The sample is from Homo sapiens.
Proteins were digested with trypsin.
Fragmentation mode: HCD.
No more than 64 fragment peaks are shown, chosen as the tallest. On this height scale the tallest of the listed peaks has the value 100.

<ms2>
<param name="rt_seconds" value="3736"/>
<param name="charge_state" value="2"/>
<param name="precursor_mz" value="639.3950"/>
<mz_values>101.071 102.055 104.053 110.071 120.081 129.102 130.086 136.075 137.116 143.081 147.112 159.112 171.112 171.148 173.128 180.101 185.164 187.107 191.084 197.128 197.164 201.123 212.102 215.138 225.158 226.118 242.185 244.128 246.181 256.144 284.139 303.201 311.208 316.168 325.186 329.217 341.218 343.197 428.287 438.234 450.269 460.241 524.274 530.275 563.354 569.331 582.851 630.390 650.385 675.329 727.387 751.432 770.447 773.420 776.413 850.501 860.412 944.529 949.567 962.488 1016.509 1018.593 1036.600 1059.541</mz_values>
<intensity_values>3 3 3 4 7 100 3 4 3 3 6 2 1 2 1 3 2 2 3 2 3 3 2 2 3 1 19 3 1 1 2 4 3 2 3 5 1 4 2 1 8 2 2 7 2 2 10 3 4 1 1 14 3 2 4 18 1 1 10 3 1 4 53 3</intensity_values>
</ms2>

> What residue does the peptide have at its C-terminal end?
K = lysine.

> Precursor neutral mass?
The calculation (m/z − 1.00728) × 2 returns 1276.775 Da.

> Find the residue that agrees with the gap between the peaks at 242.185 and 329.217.
Delta = 87.032; match: serine (S) (residue mass 87.032).

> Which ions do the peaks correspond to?
120.081 [imm. F], 129.102 [y1-H2O], 130.086 [y1-NH3], 147.112 [y1], 159.112 [int SV-CO], 173.128 [int VT-CO], 187.107 [int SV], 201.123 [int VT], 225.158 [b2-NH3], 242.185 [b2], 246.181 [y2], 303.201 [y3], 311.208 [b3-H2O], 329.217 [b3], 428.287 [b4], 450.269 [y4], 563.354 [y5], 582.851 [y11++], 630.390 [prec-H2O++], 650.385 [y6], 751.432 [y7], 850.501 [y8], 949.567 [y9], 1018.593 [y10-H2O], 1036.600 [y10]

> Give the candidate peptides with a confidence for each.
LKSVVTSIFGVK, 99%

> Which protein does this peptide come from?
Isoleucine--tRNA ligase, cytoplasmic (IARS1, P41252), residues 1114 to 1125.